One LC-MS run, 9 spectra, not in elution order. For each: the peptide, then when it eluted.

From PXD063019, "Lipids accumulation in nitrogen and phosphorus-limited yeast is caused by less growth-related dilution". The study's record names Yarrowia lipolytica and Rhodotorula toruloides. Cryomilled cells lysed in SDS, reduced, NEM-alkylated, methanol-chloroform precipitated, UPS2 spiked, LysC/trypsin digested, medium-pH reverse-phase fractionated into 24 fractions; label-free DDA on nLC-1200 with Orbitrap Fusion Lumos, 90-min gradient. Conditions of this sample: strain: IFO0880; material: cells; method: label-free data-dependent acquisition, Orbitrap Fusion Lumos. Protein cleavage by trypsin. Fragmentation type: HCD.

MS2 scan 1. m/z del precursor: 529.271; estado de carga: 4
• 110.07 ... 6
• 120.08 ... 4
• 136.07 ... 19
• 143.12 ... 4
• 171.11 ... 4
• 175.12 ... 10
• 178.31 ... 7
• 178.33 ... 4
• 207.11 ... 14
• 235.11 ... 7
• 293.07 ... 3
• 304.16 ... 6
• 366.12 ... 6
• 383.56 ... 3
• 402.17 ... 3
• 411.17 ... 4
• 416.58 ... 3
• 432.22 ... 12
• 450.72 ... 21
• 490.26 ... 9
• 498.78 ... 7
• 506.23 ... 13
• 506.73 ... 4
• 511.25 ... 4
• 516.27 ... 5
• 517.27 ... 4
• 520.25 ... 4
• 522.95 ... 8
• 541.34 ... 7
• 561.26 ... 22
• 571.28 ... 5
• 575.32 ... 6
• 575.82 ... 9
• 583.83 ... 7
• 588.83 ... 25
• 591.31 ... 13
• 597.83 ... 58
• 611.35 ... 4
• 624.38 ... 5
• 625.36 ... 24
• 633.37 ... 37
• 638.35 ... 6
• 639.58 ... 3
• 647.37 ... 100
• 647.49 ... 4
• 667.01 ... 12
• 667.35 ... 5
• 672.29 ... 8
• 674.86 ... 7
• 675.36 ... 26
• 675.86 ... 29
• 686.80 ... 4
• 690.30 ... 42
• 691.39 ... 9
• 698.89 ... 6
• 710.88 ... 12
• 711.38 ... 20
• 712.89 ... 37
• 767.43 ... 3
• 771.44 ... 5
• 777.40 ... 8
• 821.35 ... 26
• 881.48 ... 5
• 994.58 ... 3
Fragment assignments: 143.12 internal LG-CO, 171.11 internal LG, 175.12 y1, 304.16 y2, 402.17 y6-H2O^2+, 411.17 y6^2+, 432.22 y3, 498.78 b9^2+, 561.26 y4, 571.28 b5, 588.83 b11-H2O^2+, 597.83 b11^2+, 638.35 b12-H2O^2+, 647.37 b12^2+, 672.29 y5-H2O, 690.30 y5, 712.89 b13^2+, 777.40 b14^2+, 821.35 y6
Leading candidate: GRDLELGRVPTVMEEQER (confidence 0.99)
Eluted at 52.5 min

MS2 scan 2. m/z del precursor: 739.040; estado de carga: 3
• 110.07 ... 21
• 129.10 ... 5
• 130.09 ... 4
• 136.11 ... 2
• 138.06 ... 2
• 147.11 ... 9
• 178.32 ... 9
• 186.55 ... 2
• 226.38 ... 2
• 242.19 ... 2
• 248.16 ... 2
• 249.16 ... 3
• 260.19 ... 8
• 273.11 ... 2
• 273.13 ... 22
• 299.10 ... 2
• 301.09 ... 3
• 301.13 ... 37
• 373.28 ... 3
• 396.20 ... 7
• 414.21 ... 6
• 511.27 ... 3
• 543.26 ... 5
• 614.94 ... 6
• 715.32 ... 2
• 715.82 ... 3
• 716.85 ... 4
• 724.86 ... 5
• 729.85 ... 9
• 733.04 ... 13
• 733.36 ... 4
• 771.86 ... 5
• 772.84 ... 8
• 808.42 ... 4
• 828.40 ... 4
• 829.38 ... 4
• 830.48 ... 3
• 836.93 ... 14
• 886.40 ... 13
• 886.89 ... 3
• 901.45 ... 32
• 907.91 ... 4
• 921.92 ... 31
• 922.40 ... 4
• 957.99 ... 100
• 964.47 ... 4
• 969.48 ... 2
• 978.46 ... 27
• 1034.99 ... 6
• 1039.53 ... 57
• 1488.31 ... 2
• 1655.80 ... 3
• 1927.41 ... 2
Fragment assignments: 110.07 imm H, 129.10 y1-H2O, 130.09 y1-NH3, 147.11 y1, 242.19 y2-H2O, 260.19 y2, 273.13 a2, 301.13 b2, 373.28 y3, 396.20 b3-H2O, 414.21 b3, 543.26 b4, 715.82 b13^2+, 733.04 parent-H2O^3+, 733.36 parent-NH3^3+, 772.84 b14^2+, 808.42 y15^2+, 829.38 b15^2+, 836.93 y16^2+, 886.40 b16^2+, 901.45 y17^2+, 921.92 b17^2+, 957.99 y18^2+, 978.46 b18^2+, 1039.53 y19^2+
Leading candidate: HYIEGGSTGNREENINALIK (confidence 0.99)
Eluted at 44.9 min

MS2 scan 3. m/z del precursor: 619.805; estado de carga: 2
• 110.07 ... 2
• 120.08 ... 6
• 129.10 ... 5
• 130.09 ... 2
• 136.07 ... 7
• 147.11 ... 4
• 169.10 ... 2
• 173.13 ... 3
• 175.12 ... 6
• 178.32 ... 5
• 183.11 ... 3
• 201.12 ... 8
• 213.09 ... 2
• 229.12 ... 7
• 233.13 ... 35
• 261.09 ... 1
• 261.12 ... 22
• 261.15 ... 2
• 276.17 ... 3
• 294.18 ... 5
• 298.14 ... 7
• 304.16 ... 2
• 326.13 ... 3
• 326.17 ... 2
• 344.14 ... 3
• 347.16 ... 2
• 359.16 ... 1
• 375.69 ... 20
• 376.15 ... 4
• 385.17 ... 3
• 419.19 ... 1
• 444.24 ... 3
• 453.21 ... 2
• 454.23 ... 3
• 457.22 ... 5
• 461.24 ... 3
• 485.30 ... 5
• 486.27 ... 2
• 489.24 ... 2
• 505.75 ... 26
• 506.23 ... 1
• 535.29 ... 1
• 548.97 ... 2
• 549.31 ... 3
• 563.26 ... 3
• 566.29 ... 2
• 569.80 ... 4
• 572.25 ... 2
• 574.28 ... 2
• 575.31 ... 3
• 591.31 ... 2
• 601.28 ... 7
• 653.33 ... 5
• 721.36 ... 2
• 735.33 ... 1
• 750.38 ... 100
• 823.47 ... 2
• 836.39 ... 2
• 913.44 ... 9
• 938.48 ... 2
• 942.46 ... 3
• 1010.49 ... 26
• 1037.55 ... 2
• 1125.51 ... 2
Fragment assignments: 136.07 imm Y, 175.12 y1, 201.12 a2, 213.09 internal DP, 229.12 b2, 233.13 internal PY-CO, 261.12 internal PY, 326.17 b3, 375.69 y6^2+, 376.15 internal DPY, 453.21 y3, 457.22 y7^2+, 461.24 a4, 489.24 b4, 505.75 y8^2+, 563.26 y9^2+, 566.29 y4, 653.33 y5, 750.38 y6, 913.44 y7, 1010.49 y8, 1125.51 y9
Leading candidate: LDPYPSIYDR (confidence 0.99)
Eluted at 52.2 min

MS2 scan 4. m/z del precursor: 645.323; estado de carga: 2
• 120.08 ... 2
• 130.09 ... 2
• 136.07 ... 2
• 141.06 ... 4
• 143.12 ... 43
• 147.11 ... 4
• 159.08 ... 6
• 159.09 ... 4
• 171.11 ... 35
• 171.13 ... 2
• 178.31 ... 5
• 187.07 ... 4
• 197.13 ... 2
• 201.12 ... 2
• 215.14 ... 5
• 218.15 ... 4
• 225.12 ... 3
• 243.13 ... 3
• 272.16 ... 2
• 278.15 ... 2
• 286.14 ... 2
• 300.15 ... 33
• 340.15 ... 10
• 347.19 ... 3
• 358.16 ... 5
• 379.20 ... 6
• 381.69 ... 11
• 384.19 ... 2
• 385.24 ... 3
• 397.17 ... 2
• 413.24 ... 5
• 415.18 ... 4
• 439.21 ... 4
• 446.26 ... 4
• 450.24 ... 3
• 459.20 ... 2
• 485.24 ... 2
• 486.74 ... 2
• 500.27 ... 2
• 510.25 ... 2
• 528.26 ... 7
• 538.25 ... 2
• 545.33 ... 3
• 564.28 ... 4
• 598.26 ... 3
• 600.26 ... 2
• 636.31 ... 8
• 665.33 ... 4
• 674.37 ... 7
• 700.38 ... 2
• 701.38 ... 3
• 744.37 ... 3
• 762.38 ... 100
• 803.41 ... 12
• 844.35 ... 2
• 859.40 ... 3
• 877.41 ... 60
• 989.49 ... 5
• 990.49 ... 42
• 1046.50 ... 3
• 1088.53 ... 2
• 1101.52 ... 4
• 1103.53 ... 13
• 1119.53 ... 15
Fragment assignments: 130.09 y1-NH3, 143.12 a2, 147.11 y1, 171.11 b2, 215.14 internal LE-CO, 225.12 internal LE-H2O, 243.13 internal LE, 272.16 a3, 278.15 y2, 300.15 b3, 340.15 internal ELD-H2O, 358.16 internal ELD, 379.20 y3, 381.69 y7^2+, 384.19 internal PTNA, 385.24 a4, 413.24 b4, 439.21 y8^2+, 450.24 y4, 485.24 internal PTNAT, 500.27 a5, 510.25 b5-H2O, 528.26 b5, 564.28 y5, 665.33 y6, 744.37 y7-H2O, 762.38 y7, 859.40 y8-H2O, 877.41 y8, 990.49 y9, 1101.52 y10-H2O, 1119.53 y10
Leading candidate: GLELDPTNATMK (confidence 0.99)
Eluted at 52.5 min

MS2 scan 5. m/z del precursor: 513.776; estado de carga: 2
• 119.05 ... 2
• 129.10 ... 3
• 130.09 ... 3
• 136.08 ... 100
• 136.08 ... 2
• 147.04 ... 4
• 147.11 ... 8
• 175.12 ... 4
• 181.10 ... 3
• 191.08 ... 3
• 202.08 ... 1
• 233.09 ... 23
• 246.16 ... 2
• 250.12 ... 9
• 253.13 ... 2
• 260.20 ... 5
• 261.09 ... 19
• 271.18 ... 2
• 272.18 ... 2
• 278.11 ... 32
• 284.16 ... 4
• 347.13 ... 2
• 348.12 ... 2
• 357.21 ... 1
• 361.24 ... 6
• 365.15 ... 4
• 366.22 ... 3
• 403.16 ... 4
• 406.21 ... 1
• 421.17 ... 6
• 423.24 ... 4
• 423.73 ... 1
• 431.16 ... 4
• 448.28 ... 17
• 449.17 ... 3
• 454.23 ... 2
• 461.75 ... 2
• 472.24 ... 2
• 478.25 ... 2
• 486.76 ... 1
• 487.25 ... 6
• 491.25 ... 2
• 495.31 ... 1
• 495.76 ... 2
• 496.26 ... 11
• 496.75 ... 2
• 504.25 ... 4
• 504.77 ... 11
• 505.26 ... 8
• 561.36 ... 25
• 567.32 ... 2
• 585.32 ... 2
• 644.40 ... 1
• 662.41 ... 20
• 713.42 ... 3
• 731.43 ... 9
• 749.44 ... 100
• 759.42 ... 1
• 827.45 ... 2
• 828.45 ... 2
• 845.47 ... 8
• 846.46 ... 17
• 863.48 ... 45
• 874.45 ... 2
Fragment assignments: 129.10 y1-H2O, 130.09 y1-NH3, 136.08 imm Y, 147.11 y1, 202.08 internal NS, 250.12 a2, 260.20 y2, 261.09 b2-NH3, 272.18 y5-H2O^2+, 278.11 b2, 347.13 b3-H2O, 348.12 b3-NH3, 361.24 y3, 365.15 b3, 366.22 y7-H2O^2+, 423.24 y8-H2O^2+, 423.73 y8-NH3^2+, 448.28 y4, 449.17 b4-NH3, 504.77 parent-H2O^2+, 505.26 parent-NH3^2+, 561.36 y5, 644.40 y6-H2O, 662.41 y6, 731.43 y7-H2O, 749.44 y7, 845.47 y8-H2O, 846.46 y8-NH3, 863.48 y8
Leading candidate: YNSTLSTLK (confidence 0.99)
Eluted at 35.0 min

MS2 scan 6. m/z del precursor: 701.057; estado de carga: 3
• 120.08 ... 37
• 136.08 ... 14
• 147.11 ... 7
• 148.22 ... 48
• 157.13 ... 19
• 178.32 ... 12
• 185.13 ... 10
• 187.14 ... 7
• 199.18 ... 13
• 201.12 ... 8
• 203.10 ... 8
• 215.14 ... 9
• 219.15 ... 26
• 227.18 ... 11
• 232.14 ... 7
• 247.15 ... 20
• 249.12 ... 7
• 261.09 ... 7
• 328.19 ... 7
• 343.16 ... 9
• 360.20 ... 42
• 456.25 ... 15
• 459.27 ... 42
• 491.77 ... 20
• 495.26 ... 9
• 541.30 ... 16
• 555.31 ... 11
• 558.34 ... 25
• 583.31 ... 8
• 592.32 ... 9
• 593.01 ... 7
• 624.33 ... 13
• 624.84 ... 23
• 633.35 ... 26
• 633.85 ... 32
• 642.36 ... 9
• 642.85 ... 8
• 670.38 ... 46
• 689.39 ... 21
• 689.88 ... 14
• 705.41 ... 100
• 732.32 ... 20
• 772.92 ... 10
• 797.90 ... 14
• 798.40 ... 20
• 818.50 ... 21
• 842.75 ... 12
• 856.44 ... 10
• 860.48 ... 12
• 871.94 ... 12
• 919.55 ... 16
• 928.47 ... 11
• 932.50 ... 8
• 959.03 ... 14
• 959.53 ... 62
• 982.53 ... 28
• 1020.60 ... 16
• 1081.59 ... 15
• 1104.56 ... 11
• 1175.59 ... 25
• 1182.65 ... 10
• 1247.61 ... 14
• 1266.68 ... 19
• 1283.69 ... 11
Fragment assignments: 120.08 imm F, 157.13 a2, 185.13 b2, 201.12 internal VT, 203.10 internal TT, 215.14 internal TI, 219.15 internal FV-CO, 227.18 internal LL, 232.14 y2, 247.15 internal FV, 360.20 y4, 459.27 y5, 491.77 b9^2+, 541.30 b10^2+, 558.34 y6, 583.31 b11-NH3^2+, 633.35 b12-H2O^2+, 633.85 b12-NH3^2+, 642.36 b12^2+, 689.88 b13-H2O^2+, 705.41 y7, 818.50 y8, 919.55 y9, 959.03 y18^2+, 982.53 b9, 1020.60 y10, 1081.59 b10, 1182.65 b11, 1266.68 b12-NH3, 1283.69 b12
Leading candidate: ALLDRPQGMVTTIFVVGAGR (confidence 0.99)
Eluted at 81.6 min

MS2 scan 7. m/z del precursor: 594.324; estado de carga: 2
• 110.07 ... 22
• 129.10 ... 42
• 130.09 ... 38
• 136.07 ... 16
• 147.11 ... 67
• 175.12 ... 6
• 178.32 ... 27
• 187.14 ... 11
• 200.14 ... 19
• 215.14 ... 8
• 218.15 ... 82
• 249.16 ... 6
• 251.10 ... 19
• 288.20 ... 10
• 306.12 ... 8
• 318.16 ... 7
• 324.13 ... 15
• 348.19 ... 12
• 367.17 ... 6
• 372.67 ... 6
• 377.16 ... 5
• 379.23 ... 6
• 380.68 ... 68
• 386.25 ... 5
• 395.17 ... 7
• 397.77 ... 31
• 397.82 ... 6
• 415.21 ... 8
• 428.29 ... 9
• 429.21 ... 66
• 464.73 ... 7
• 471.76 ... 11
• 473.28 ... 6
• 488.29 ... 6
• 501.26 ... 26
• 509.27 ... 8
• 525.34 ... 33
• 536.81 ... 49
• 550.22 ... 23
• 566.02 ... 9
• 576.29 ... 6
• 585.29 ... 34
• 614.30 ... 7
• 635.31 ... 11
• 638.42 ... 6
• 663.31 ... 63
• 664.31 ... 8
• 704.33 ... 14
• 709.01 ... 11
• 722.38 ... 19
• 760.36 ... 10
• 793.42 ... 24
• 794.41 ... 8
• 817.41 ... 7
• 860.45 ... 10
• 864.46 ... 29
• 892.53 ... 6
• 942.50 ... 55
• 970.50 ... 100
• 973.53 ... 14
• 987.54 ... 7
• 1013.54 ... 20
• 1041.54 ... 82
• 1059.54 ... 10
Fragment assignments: 129.10 y1-H2O, 130.09 y1-NH3, 136.07 imm Y, 147.11 y1, 200.14 y2-H2O, 218.15 y2, 251.10 a2, 379.23 internal PPIA, 380.68 b6^2+, 397.77 y7^2+, 428.29 y4, 429.21 b7^2+, 525.34 y5, 536.81 y9^2+, 550.22 b4, 635.31 a5, 638.42 y6, 663.31 b5, 760.36 b6, 892.53 y8-NH3, 942.50 a8, 970.50 b8, 1013.54 a9, 1041.54 b9
Leading candidate: DYDRLPPIAK (confidence 0.99)
Eluted at 45.1 min

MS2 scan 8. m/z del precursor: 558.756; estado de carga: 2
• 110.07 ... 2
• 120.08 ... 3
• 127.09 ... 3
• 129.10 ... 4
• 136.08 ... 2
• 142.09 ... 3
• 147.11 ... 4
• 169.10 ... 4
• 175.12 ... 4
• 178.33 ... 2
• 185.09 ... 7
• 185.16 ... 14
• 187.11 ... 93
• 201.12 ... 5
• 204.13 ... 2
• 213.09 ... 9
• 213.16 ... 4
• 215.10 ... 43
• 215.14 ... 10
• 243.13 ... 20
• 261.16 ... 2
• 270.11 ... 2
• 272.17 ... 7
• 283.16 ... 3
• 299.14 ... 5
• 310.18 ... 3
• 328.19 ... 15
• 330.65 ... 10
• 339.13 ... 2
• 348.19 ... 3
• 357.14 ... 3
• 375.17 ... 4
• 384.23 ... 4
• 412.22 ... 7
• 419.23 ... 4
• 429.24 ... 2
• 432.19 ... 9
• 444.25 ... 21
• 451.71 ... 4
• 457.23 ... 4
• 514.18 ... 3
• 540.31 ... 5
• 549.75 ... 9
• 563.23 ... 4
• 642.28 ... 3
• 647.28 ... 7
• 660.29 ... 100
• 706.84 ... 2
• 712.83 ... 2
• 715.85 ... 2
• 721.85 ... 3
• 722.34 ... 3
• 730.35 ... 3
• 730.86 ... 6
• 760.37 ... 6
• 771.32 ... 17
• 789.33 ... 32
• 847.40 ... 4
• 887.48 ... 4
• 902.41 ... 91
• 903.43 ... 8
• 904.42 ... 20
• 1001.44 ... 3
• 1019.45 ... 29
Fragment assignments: 129.10 y1-H2O, 147.11 y1, 185.16 internal VL-CO, 187.11 a2, 213.16 internal VL, 215.10 b2, 215.14 internal LE-CO, 243.13 internal LE, 310.18 b3-H2O, 328.19 b3, 330.65 y5^2+, 375.17 y2, 429.24 a4, 432.19 y3, 451.71 y7^2+, 457.23 b4, 514.18 internal PMGC[Nethylmaleimide], 549.75 parent-H2O^2+, 563.23 y4, 660.29 y5, 771.32 y6-H2O, 789.33 y6, 902.41 y7
Leading candidate: DVLEPMGC[Nethylmaleimide]K (confidence 0.99)
Eluted at 57.1 min

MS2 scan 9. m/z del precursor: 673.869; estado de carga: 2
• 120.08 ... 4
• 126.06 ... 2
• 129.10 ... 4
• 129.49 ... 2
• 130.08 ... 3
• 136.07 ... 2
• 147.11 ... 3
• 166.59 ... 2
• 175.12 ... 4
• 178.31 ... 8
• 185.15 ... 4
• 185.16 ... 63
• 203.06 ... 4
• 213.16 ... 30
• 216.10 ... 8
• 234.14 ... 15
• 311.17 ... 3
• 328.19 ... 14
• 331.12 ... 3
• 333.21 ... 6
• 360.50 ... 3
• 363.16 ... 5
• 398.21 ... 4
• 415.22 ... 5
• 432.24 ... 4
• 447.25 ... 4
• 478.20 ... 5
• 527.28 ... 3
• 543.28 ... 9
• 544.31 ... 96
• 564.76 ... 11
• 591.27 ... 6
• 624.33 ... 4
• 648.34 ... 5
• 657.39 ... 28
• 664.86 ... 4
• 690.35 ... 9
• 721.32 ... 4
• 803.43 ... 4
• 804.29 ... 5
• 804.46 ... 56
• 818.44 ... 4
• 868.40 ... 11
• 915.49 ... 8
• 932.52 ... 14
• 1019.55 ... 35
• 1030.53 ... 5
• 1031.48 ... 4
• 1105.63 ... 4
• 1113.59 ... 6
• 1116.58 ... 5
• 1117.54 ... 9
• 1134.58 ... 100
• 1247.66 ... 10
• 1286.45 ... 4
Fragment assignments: 120.08 imm F, 129.10 y1-H2O, 130.08 y1-NH3, 147.11 y1, 185.16 a2, 203.06 internal DS, 213.16 b2, 216.10 internal SQ, 234.14 y2, 311.17 internal PNV, 328.19 b3, 331.12 internal DSQ, 333.21 y3, 363.16 internal SQF, 415.22 b4, 447.25 y4, 527.28 y5-NH3, 543.28 b5, 544.31 y5, 624.33 y11^2+, 657.39 y6, 664.86 parent-H2O^2+, 690.35 b6, 803.43 b7, 804.46 y7, 915.49 y8-NH3, 932.52 y8, 1019.55 y9, 1113.59 b10, 1117.54 y10-NH3, 1134.58 y10, 1247.66 y11
Leading candidate: VLDSQFLPNVSK (confidence 0.99)
Eluted at 62.0 min